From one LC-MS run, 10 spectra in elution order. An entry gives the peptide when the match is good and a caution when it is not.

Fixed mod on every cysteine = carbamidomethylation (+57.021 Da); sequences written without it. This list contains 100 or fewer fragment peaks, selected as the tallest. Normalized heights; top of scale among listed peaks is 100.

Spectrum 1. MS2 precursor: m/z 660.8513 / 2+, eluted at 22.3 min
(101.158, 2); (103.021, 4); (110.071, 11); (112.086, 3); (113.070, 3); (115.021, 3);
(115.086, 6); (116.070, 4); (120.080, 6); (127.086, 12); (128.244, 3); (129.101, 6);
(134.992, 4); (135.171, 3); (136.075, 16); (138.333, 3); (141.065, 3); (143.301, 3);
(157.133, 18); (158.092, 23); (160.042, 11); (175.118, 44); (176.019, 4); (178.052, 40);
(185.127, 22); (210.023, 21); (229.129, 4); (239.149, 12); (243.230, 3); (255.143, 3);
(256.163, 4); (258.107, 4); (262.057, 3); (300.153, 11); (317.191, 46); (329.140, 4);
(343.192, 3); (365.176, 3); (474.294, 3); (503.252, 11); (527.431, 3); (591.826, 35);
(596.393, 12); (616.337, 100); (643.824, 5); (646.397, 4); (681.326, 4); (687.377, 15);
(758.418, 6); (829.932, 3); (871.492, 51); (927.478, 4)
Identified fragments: no ion series assigned
Candidate peptides: no reliable match
Neutral mass: 1319.688 Da

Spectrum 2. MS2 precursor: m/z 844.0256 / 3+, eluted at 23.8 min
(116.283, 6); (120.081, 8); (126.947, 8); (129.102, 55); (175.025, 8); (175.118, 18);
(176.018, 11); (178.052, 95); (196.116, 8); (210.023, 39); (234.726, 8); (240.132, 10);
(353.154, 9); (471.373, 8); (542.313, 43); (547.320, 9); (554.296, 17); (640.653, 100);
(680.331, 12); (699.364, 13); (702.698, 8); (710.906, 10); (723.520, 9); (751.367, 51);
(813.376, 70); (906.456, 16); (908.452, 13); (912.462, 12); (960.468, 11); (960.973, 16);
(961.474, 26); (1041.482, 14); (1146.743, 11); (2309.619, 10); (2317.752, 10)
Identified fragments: no ion series assigned
Candidate peptides: unassigned
Neutral mass: 2529.055 Da

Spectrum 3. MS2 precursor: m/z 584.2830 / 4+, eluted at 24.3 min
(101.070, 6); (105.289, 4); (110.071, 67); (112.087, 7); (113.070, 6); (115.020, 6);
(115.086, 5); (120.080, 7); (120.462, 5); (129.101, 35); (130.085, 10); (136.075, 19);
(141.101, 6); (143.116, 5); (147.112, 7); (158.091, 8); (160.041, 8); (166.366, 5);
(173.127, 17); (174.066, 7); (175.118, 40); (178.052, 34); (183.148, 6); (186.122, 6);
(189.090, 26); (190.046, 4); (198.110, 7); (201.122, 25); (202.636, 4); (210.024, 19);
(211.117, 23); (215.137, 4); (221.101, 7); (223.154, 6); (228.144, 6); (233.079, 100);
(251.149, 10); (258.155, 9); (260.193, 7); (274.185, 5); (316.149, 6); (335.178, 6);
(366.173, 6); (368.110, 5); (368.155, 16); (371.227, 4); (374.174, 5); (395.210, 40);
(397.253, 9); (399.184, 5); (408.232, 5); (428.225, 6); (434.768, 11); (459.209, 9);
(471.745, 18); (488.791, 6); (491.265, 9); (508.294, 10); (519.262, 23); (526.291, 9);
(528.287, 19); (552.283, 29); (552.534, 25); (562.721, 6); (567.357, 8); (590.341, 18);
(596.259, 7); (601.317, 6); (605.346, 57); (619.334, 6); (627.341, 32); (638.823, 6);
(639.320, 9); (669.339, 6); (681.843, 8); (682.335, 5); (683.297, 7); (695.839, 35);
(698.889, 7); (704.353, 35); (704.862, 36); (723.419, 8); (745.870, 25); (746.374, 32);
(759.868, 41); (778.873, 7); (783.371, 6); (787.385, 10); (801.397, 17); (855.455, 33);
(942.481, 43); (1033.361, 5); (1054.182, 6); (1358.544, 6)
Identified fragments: 175.118 y1 +R | 459.209 y3 +HM[+15.9949] | 669.339 y5 +PL | 335.178 y5^2 | 228.144 b2 +AR | 519.262 b4 +YQ | 638.823 b10^2 | 695.839 b12^2 +GG | 759.868 b13^2 +Q | 158.091 y1-NH3 | 258.155 y2-CH4SO | 395.210 y3-CH4SO | 508.294 y4-CH4SO | 605.346 y5-CH4SO | 211.117 b2-NH3 | 374.174 b3-NH3 | 491.265 a4 | 101.070 immonium Q | 110.071 immonium H | 112.087 immonium R-NH3 | 120.080 immonium F | 136.075 immonium Y
Candidate peptides:
* ARYQVPERFEGGQM[+15.9949]PLHM[+15.9949]R	90%
Monoisotopic mass: 2333.1157 Da | Matched intensity: 31% | Neutral mass: 2333.103 Da

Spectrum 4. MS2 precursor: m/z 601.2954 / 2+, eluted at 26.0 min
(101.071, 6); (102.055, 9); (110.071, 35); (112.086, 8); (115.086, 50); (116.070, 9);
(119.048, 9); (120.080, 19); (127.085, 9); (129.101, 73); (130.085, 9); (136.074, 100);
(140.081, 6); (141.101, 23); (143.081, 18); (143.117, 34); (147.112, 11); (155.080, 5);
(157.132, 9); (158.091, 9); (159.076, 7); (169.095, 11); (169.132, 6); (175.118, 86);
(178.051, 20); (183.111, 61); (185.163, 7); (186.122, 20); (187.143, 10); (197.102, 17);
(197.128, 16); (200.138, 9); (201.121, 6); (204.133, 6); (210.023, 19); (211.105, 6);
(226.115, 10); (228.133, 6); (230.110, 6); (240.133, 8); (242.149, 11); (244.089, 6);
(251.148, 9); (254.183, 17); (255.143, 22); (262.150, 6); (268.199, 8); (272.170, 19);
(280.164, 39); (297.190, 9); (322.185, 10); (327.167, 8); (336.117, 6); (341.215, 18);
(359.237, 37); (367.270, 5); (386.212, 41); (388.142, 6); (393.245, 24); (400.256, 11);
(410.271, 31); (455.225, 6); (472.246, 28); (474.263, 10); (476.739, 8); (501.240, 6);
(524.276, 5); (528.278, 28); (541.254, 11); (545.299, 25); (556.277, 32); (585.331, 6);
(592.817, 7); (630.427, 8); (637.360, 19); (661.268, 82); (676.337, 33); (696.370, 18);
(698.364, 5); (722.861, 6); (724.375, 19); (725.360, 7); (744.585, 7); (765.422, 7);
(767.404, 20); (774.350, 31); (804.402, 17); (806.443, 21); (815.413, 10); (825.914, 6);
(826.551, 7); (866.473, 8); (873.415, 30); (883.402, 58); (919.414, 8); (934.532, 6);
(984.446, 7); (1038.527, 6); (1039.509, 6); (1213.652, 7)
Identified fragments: 175.118 y1 +R | 262.150 y2 +S | 524.276 y4 +YV | 637.360 y5 +L | 765.422 y6 +Q | 866.473 y7 +T | 1038.527 y9 +GD | 336.117 b3 +YGD | 158.091 y1-NH3 | 661.268 b6-NH3 | 101.071 immonium Q | 112.086 immonium R-NH3 | 136.074 immonium Y
Candidate peptides:
* YGDTQLYVSR	85%
* none of these	15%
Monoisotopic mass: 1200.5775 Da | Matched intensity: 20% | Neutral mass: 1200.576 Da

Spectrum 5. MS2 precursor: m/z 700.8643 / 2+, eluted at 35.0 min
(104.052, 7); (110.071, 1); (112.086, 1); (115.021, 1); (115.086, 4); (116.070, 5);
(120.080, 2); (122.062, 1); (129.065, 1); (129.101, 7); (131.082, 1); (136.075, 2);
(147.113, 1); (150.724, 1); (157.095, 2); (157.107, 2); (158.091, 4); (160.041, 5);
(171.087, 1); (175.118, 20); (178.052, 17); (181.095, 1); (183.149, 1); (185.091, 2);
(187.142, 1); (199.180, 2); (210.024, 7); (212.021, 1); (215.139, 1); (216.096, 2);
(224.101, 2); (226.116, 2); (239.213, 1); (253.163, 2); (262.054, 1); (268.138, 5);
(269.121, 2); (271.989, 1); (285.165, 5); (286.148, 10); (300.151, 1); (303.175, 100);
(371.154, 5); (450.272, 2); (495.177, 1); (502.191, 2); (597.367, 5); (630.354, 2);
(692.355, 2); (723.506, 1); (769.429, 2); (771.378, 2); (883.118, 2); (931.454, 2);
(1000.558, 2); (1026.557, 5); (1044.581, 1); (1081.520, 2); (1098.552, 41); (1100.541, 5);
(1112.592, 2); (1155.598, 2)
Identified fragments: 175.118 y1 +R | 303.175 y2 +Q | 630.354 y5 +LVD | 450.272 y7^2 +IR | 502.191 b5 | 771.378 b7 +IR | 1098.552 b10 +LVD | 157.107 y1-H2O | 158.091 y1-NH3 | 285.165 y2-H2O | 286.148 y2-NH3 | 769.429 y6-NH3 | 1155.598 y10-NH3 | 1081.520 b10-NH3 | 692.355 precursor-NH3^2 | 157.095 internal-PS-CO | 185.091 internal-PS | 300.151 internal-GEI | 371.154 internal-PSGE | 104.052 immonium M | 112.086 immonium R-NH3
Candidate peptides:
* MPSGEIRLVDQR	65%
* none of these	35%
Neutral mass: 1399.714 Da

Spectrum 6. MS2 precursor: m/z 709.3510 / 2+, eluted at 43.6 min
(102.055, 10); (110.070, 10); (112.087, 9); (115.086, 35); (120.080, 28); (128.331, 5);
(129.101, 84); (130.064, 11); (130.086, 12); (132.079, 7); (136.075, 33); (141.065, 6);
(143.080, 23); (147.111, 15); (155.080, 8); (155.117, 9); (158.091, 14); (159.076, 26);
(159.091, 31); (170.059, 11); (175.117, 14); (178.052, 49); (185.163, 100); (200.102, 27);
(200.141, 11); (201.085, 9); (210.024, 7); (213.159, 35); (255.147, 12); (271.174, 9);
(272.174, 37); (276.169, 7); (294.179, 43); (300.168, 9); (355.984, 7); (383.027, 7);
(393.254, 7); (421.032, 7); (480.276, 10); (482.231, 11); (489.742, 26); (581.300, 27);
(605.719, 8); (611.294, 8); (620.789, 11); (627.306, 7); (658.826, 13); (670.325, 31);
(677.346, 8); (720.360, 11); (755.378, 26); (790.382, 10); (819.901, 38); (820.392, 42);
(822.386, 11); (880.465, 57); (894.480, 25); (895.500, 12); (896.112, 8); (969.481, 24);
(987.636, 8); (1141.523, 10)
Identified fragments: 147.111 y1 +K | 294.179 y2 +F | 393.254 y3 +V | 480.276 y4 +S | 627.306 y5 +M[+15.9949] | 790.382 y6 +Y | 213.159 b2 +IV | 129.101 y1-H2O | 130.086 y1-NH3 | 276.169 y2-H2O | 611.294 b6-NH3 | 185.163 a2 | 102.055 immonium E | 120.080 immonium F | 136.075 immonium Y
Candidate peptides:
* IVTGEQYM[+15.9949]SVFK	95%
Monoisotopic mass: 1416.6959 Da | Matched intensity: 33% | Neutral mass: 1416.687 Da

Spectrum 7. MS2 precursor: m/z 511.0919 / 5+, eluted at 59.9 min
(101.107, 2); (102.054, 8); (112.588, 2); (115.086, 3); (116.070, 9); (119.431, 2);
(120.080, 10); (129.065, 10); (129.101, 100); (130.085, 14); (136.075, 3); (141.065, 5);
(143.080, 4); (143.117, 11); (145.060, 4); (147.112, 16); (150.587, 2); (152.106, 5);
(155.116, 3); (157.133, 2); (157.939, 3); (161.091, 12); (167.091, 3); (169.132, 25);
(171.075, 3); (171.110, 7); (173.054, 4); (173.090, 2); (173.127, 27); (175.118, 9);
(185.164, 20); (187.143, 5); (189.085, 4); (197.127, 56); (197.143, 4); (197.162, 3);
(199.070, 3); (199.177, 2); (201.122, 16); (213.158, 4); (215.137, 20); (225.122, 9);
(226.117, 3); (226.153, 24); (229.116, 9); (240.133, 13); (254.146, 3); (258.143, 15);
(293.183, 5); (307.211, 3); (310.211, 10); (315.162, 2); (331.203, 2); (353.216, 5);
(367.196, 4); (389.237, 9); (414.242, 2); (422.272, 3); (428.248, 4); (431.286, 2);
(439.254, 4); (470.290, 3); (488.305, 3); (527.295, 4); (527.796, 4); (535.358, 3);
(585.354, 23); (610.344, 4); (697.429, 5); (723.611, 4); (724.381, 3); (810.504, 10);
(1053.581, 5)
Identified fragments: no ion series assigned
Candidate peptides: unassigned
Neutral mass: 2550.423 Da

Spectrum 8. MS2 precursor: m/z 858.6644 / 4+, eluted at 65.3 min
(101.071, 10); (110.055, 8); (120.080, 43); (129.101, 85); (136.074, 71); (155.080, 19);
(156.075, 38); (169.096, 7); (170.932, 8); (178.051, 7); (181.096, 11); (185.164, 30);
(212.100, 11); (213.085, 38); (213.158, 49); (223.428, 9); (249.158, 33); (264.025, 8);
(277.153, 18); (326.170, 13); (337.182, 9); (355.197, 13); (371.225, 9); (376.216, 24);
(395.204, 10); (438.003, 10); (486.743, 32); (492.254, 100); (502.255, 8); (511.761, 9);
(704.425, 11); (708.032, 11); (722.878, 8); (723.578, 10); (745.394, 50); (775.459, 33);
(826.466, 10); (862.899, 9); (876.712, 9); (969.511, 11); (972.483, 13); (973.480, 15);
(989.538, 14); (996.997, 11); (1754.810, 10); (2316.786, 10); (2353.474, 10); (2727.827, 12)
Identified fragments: 156.075 y1 +H | 395.204 y4 +PAA | 492.254 y5 +P | 972.483 y11 | 486.743 y11^2 | 213.158 b2 +VI | 376.216 b3 +Y | 185.164 a2 | 212.100 internal-PGG | 326.170 internal-PDI | 337.182 internal-APPA | 136.074 immonium Y | 973.480 y11+i
Candidate peptides:
* VIYLEPDIYSEAEAAKGPDPEATPGGPTAPPAAH	60%
* none of these	40%
Neutral mass: 3430.628 Da

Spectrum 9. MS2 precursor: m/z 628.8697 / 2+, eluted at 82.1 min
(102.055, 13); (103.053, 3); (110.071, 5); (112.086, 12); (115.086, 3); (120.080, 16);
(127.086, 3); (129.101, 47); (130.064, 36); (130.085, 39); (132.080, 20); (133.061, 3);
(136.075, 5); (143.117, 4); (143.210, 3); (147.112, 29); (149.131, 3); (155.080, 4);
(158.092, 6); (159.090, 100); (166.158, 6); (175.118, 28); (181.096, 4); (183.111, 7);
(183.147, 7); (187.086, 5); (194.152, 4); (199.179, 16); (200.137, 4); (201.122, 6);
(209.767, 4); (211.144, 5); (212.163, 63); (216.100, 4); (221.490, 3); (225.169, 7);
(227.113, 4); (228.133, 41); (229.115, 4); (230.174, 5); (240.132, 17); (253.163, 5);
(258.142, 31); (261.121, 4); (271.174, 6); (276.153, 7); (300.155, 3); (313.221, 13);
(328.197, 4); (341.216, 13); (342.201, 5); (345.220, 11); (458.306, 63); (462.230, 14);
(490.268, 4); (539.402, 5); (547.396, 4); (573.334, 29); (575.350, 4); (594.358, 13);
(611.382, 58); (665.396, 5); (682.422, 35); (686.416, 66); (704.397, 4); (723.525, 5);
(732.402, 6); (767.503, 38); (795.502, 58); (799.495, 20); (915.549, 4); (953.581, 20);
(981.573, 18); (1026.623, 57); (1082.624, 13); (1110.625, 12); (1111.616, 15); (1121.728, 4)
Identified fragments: 147.112 y1 +K | 276.153 y2 +E | 462.230 y3 +W | 611.382 b5 | 682.422 b6 +A | 795.502 b7 +L | 981.573 b8 +W | 1110.625 b9 +E | 129.101 y1-H2O | 130.085 y1-NH3 | 258.142 y2-H2O | 1082.624 y9-H2O | 253.163 b2-NH3 | 594.358 b5-NH3 | 665.396 b6-NH3 | 767.503 a7 | 953.581 a8 | 300.155 internal-LDA | 342.201 internal-LLD | 102.055 immonium E | 112.086 immonium R-NH3 | 159.090 immonium W
Candidate peptides:
* RLLLDALWEK	80%
* none of these	20%
Neutral mass: 1255.725 Da

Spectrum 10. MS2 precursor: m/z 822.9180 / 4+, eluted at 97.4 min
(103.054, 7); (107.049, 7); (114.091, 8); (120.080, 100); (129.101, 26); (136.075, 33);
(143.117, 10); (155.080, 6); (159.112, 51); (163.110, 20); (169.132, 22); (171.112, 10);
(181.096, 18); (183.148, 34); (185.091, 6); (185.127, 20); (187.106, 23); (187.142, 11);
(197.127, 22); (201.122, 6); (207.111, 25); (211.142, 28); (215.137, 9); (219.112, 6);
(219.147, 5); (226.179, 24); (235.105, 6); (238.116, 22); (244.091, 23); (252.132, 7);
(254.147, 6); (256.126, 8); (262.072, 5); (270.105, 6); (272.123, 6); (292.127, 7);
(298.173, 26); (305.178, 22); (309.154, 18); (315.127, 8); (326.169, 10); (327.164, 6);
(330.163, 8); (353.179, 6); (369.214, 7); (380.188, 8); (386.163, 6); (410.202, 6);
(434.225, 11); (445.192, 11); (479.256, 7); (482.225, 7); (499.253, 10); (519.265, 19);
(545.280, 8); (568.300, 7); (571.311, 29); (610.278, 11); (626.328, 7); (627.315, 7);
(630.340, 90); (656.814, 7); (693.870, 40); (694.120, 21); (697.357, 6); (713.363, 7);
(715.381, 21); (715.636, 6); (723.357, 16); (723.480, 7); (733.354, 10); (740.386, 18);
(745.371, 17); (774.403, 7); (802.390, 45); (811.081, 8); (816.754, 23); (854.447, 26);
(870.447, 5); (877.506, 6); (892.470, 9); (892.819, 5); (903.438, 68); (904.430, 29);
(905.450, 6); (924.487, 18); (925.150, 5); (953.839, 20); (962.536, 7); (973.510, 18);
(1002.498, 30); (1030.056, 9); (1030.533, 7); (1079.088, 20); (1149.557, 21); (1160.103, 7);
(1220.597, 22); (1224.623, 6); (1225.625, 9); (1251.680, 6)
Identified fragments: 305.178 y3 +SAK | 434.225 y4 +E | 630.340 y6 +PV | 745.371 y7 +D | 802.390 y8 +G | 903.438 y9 +T | 1002.498 y10 +V | 1149.557 y11 +F | 1220.597 y12 +A | 1224.623 y24^2 | 185.127 b2 +IA | 499.253 b5 +ANE | 627.315 b7 +AG | 740.386 b8 +I | 129.101 y1-H2O | 201.122 y2-NH3 | 353.179 b4-NH3 | 482.225 b5-NH3 | 610.278 b7-NH3 | 723.357 b8-NH3 | 238.116 internal-GPT-H2O | 256.126 internal-GPT | 270.105 internal-GDP | 315.127 internal-ANE | 326.169 internal-PVE | 327.164 internal-AGPT | 330.163 internal-TLD | 369.214 internal-PTAV | 386.163 internal-AANE | 445.192 internal-TLDD | 120.080 immonium F
Candidate peptides:
* IAANEAGITLDDQLFAGPTAVAFVTGDPVESAK	90%
Monoisotopic mass: 3287.6562 Da | Matched intensity: 41% | Neutral mass: 3287.643 Da

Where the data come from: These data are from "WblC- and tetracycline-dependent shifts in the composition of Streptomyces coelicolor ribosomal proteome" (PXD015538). The sample was taken from Streptomyces coelicolor A3(2). YEME cultures treated with 0.25 µg/ml tetracycline for 2 h; 70S ribosomes purified by sucrose gradient, urea denatured, reduced, alkylated, trypsin digested, C18 cleaned; nanoLC C18 100 min gradient, Q Exactive HCD, label-free quantification in MaxQuant. Digestion protease: trypsin. Spectra were acquired by HCD fragmentation; the instrument was Q Exactive.